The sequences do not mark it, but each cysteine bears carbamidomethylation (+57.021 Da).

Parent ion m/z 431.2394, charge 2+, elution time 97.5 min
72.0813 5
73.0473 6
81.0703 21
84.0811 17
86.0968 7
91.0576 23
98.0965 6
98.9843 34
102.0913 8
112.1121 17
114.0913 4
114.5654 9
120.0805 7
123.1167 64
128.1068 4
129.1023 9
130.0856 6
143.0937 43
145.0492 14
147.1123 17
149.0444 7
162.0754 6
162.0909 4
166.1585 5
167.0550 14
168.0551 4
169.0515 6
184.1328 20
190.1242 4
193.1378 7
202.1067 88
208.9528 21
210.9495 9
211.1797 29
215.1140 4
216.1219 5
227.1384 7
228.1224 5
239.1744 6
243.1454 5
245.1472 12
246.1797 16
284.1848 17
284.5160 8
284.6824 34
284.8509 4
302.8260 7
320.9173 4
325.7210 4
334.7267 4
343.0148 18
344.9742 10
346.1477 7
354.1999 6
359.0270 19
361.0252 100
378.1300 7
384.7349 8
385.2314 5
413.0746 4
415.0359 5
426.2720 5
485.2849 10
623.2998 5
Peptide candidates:
  (+26.02)-VLDFDVK, probability 0.40
  other, probability 0.60
Neutral mass: 860.464 Da
Peaks accounted for: 72.0813 -> V immonium; 84.0811 -> K-NH3 immonium; 86.0968 -> L/I immonium; 98.0965 -> a(1); 120.0805 -> F immonium; 129.1023 -> y(1)-H2O; 130.0856 -> y(1)-NH3; 147.1123 -> y(1); 211.1797 -> a(2); 239.1744 -> b(2); 246.1797 -> y(2); 354.1999 -> b(3); 623.2998 -> y(5)

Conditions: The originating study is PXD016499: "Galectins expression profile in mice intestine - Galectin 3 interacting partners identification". The sample was prepared from Mus musculus. Recorded for this sample: strain: C57BL/6; material: jejunum enterocytes. The enzyme used for digestion was trypsin. The fragments were produced by HCD.